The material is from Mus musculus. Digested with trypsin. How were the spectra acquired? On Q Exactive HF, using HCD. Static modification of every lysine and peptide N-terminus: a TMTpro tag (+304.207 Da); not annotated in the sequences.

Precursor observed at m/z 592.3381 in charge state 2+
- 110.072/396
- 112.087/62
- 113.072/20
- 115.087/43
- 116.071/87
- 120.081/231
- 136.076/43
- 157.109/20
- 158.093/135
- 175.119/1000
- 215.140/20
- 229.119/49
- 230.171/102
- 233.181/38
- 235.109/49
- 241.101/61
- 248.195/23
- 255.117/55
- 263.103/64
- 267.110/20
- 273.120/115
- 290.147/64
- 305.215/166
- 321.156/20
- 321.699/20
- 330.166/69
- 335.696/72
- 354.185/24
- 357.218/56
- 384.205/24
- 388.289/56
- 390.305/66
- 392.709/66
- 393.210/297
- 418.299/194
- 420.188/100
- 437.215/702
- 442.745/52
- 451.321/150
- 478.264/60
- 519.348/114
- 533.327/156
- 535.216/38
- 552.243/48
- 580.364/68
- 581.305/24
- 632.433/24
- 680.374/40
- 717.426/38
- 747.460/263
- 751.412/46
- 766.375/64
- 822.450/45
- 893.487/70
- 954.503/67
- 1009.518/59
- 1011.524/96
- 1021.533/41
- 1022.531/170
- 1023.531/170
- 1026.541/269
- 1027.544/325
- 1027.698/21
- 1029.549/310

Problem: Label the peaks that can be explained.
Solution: 175.12 -> y_1 | 437.22 -> y_3 | 747.46 -> b_4 | 120.08 -> F immonium | 418.30 -> b_1 | 305.22 -> intact tag | 158.09 -> y_1-NH3 | 273.12 -> y_2-NH3 | 519.35 -> b_2 | 420.19 -> y_3-NH3 | 330.17 -> internal-TLD | 390.31 -> a_1 | 766.38 -> y_6 | 263.10 -> internal-DF | 290.15 -> y_2 | 112.09 -> R-NH3 immonium | 235.11 -> internal-DF-CO | 229.12 -> internal-LD | 552.24 -> y_4 | 535.22 -> y_4-NH3 | 632.43 -> b_3 | 215.14 -> internal-TL | 157.11 -> y_1-H2O

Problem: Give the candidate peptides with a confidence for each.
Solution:
#1 LTLDFDR - 0.99
Probable co-eluting peptide: LDHDVAAAVSGVYR, charge 3, m/z 592.99; its peaks: 533.33 -> b_2 | 581.31 -> y_5 | 680.37 -> y_6 | 751.41 -> y_7 | 822.45 -> y_8 | 893.49 -> y_9